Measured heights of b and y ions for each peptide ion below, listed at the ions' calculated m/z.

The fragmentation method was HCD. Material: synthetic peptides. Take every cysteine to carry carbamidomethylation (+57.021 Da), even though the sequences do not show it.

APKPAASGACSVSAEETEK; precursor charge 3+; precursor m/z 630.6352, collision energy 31
147.11 4 y1
169.10 6 b2
276.16 3 y2
297.19 6 b3
312.18 1 b7(2+)
340.69 6 b8(2+)
376.21 11 b9(2+)
377.20 9 y3
394.24 2 b4
397.18 2 y7(2+)
446.72 2 y8(2+)
456.22 6 b10(2+)
465.28 5 b5
499.74 6 b11(2+)
506.25 8 y4
536.32 6 b6
549.27 2 b12(2+)
570.25 5 y10(2+)
592.79 2 b13(2+)
623.35 4 b7
635.29 15 y5
680.37 15 b8
706.33 24 y6
751.41 26 b9
793.36 100 y7
797.36 2 y16(2+)
861.40 1 y17(2+)
872.40 1 b18(2+)
892.43 21 y8
911.44 6 b10
979.46 27 y9
998.47 8 b11
1097.54 2 b12
1139.49 8 y10
1267.55 1 y12

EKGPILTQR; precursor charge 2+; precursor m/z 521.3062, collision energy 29
175.12 4 y1
258.14 5 b2
303.18 3 y2
315.17 7 b3
364.23 6 y6(2+)
392.74 3 y7(2+)
404.23 18 y3
456.78 16 y8(2+)
517.31 24 y4
525.30 1 b5
630.39 5 y5
638.39 1 b6
727.45 24 y6
739.43 1 b7
784.47 100 y7
912.56 1 y8

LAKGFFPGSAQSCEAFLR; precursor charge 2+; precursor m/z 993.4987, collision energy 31
175.12 7 y1
185.13 1 b2
288.20 1 y2
313.22 3 b3
370.24 9 b4
506.31 5 y4
517.31 17 b5
635.35 1 y5
661.81 9 y12(2+)
664.38 33 b6
735.35 5 y13(2+)
795.38 1 y6
882.41 6 y7
901.44 25 y16(2+)
905.49 1 b9
936.96 5 y17(2+)
1010.47 5 y8
1081.51 6 y9
1168.54 4 y10
1225.56 8 y11
1322.62 100 y12
1469.68 16 y13
1616.75 3 y14
1673.77 7 y15

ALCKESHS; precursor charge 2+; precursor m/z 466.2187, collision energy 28
106.05 4 y1
185.13 38 b2
243.11 16 y2
330.14 18 y3
345.16 12 b3
374.16 78 y6(2+)
413.70 23 b7(2+)
430.70 43 y7(2+)
459.18 19 y4
587.28 43 y5
602.30 5 b5
689.33 6 b6
747.31 100 y6
860.39 4 y7

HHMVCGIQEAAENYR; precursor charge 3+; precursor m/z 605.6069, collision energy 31
175.12 85 y1
275.13 18 b2
361.65 18 b6(2+)
418.19 13 b7(2+)
452.23 12 y3
482.22 15 b8(2+)
505.23 22 b4
581.27 41 y4
652.30 88 y5
722.29 83 b6
723.34 86 y6
835.37 63 b7
852.38 100 y7
963.43 40 b8
980.44 61 y8

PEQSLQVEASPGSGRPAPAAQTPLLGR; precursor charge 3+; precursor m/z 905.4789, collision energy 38
175.12 33 y1
227.10 100 b2
232.14 13 y2
345.22 8 y3
355.16 89 b3
428.26 3 y8(2+)
442.19 38 b4
458.31 2 y4
512.30 3 y10(2+)
555.28 9 b5
555.36 24 y5
656.41 8 y6
674.40 2 y13(2+)
683.34 13 b6
702.91 3 y14(2+)
746.42 3 y15(2+)
774.93 3 y16(2+)
782.40 4 b7
784.47 4 y7
823.46 50 y17(2+)
855.50 7 y8
866.98 31 y18(2+)
902.49 65 y19(2+)
967.02 74 y20(2+)
1016.55 68 y21(2+)
1023.59 21 y10
1080.58 46 y22(2+)
1094.63 2 y11
1137.12 24 y23(2+)
1180.64 30 y24(2+)
1191.68 50 y12
1244.67 15 y25(2+)
1270.66 4 b26(2+)
1309.19 9 y26(2+)

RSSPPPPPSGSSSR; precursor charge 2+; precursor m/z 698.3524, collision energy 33
175.12 67 y1
244.14 38 b2
331.17 100 b3
360.20 24 b7(2+)
525.28 23 b5
533.27 33 y11(2+)
622.33 35 b6
871.43 33 y9
968.48 30 y10
1065.53 97 y11
1152.56 19 y12
1221.59 25 b13
1239.60 62 y13

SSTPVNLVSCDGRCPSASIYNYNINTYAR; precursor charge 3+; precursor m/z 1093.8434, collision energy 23
175.12 9 y1
246.16 4 y2
472.24 7 b5
510.27 6 y4
624.31 9 y5
646.31 4 y10(2+)
699.37 9 b7
737.39 7 y6
798.44 4 b8
851.44 17 y7
873.93 4 y15(2+)
894.90 4 b17(2+)
938.42 5 b18(2+)
953.94 6 y16(2+)
994.96 5 b19(2+)
1014.50 12 y8
1045.50 5 b10
1060.50 18 y18(2+)
1076.49 9 b20(2+)
1118.02 6 y19(2+)
1128.54 16 y9
1133.52 3 b21(2+)
1198.03 7 y20(2+)
1241.55 39 y21(2+)
1291.08 28 y22(2+)
1291.61 100 y10
1347.62 8 y23(2+)
1404.65 15 y24(2+)
1454.18 5 y25(2+)
1491.72 8 y12
1502.71 9 y26(2+)
1562.76 3 y13

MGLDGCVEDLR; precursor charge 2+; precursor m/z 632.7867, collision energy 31
175.12 18 y1
189.07 46 b2
288.20 74 y2
302.15 17 b3
396.19 1 y6(2+)
403.23 11 y3
417.18 12 b4
482.21 1 y8(2+)
532.27 22 y4
538.76 3 y9(2+)
567.27 2 y10(2+)
631.34 30 y5
634.23 1 b6
733.30 1 b7
791.37 22 y6
848.39 88 y7
963.42 100 y8
977.37 2 b9
1076.50 13 y9
1133.53 43 y10

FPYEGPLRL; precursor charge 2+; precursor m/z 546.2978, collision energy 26
132.10 13 y1
245.13 17 b2
408.19 6 b3
424.24 6 y7(2+)
472.76 100 y8(2+)
480.75 5 b8(2+)
498.34 5 y4
537.23 9 b4
555.36 30 y5
684.40 29 y6
847.47 55 y7
944.52 13 y8

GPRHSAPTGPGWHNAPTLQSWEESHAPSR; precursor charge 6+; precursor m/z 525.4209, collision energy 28
155.08 9 b2
175.12 18 y1
262.15 4 y2
268.14 5 b5(2+)
284.15 8 y5(2+)
303.66 35 b6(2+)
327.67 11 y6(2+)
352.19 16 b7(2+)
359.20 59 y3
392.19 7 y7(2+)
402.71 16 b8(2+)
430.24 43 y4
431.22 20 b9(2+)
456.71 35 y8(2+)
476.23 6 y12(3+)
479.75 8 b10(2+)
484.90 22 b14(3+)
508.58 69 b15(3+)
535.27 14 b5
540.93 7 b16(3+)
549.75 48 y9(2+)
567.30 29 y5
574.61 17 b17(3+)
593.27 100 y10(2+)
601.30 10 b12(2+)
606.31 72 b6
612.31 7 b18(3+)
654.33 34 y6
657.30 19 y11(2+)
669.83 8 b13(2+)
713.84 13 y12(2+)
726.85 14 b14(2+)
762.37 58 b15(2+)
764.36 4 y13(2+)
783.37 23 y7
804.41 14 b8
848.41 7 y15(2+)
861.42 36 b17(2+)
861.43 36 b9
912.42 21 y8
917.96 8 b18(2+)
1098.50 4 y9

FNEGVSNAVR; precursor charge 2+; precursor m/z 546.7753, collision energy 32
175.12 14 y1
262.12 33 b2
274.19 6 y2
345.22 9 y3
391.16 5 b3
448.18 3 b4
459.27 17 y4
473.24 1 y9(2+)
546.30 100 y5
645.37 17 y6
702.39 58 y7
831.43 51 y8
945.47 14 y9

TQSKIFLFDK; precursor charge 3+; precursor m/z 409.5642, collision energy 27
147.11 34 y1
230.11 21 b2
262.14 24 y2
409.21 100 y3
409.74 20 b7(2+)
455.77 7 y7(2+)
499.29 46 y8(2+)
522.29 46 y4
558.32 6 b5
563.32 9 y9(2+)
669.36 46 y5
705.39 6 b6
782.44 37 y6

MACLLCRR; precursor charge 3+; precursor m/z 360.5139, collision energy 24
175.12 5 y1
203.08 2 b2
246.13 3 y3(2+)
302.67 2 y4(2+)
359.21 6 y5(2+)
439.23 38 y6(2+)
474.75 100 y7(2+)
491.25 2 y3